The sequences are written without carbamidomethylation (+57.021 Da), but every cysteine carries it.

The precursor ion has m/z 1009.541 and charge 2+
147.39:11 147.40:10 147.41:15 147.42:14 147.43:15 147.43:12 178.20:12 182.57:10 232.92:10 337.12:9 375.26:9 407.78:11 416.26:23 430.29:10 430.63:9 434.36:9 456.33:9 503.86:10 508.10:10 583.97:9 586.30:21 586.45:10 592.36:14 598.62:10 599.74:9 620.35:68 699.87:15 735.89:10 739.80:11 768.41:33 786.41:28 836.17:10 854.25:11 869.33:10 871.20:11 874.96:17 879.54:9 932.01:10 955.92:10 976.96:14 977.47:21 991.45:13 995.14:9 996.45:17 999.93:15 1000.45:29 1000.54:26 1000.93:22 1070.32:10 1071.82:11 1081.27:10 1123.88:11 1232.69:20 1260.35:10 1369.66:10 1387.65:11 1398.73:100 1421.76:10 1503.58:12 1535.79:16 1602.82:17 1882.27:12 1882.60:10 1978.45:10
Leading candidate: GVLNVHPAASASKPSADQIR (probable, 90%)
Modified residues: none; Formula: C86H144N28O28; Matched intensity: 39%; Residues the ladder does not order: G1-L3, N4-V5, P7-K13, P14-D17, Q18-R20
Annotation:
ion	m/z
y3	416.26
a6	592.36
b6	620.35
y14++	699.87
b16-NH3++	735.89
y15++	768.41
y7	786.41
y17++	874.96
p-H2O++	1000.54
b13	1232.69
y14	1398.73
y15	1535.79
b17	1602.82

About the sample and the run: Recorded for this sample: run type: standard. Ions fragmented via HCD. Origin: chemical peptide synthesis.